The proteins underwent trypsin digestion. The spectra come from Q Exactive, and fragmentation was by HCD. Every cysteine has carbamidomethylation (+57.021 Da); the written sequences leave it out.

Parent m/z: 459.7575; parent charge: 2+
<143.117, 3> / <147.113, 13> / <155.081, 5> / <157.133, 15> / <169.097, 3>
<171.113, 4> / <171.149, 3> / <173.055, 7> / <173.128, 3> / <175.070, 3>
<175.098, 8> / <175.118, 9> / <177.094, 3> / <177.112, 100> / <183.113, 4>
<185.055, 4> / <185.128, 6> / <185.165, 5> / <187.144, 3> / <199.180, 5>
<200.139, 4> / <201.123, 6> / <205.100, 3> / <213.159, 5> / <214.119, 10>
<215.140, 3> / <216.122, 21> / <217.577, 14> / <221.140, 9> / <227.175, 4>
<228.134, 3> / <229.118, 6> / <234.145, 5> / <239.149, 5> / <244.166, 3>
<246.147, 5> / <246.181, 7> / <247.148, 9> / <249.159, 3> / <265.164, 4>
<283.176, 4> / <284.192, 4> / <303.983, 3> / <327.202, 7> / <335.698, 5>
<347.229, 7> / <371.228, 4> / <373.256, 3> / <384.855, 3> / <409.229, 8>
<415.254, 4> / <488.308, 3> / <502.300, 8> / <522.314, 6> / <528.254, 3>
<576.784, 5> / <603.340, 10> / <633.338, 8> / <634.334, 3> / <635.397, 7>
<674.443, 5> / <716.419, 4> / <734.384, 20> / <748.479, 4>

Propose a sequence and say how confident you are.
ALTMEVVR
Conf.: 99%
Alternatives: none in contention

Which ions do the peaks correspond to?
{"175.12": "y1", "373.26": "y3", "502.30": "y4", "633.34": "y5", "734.38": "y6", "185.13": "b2", "157.13": "a2"}

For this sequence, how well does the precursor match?
Computed m/z 459.7575, giving 0.0 ppm error.